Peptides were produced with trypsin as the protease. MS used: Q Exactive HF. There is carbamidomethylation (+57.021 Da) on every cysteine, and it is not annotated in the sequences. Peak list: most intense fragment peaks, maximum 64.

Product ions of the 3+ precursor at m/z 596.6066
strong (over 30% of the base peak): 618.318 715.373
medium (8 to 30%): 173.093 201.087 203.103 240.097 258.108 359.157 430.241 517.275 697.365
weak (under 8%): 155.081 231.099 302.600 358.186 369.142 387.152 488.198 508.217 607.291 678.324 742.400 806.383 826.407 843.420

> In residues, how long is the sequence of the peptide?
It has 16 residues.

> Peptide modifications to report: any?
No, none to report.

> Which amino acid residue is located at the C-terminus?
R, that is, arginine.

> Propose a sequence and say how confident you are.
TEQEEQAEQPTSSAPR
ID confidence: very high, 99%
Next best: nothing close

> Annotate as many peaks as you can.
y4 430.241; y5 517.275; y6 618.318; y7 715.373; y7++ 358.186; y8 843.420; b2 231.099; b3 359.157; b4 488.198; y7-H2O 697.365; y8-NH3 826.407; a2 203.103; int. AE-CO 173.093; int. AE 201.087; int. EQ-H2O 240.097; int. EQ 258.108; int. EQE-H2O 369.142; int. EQE 387.152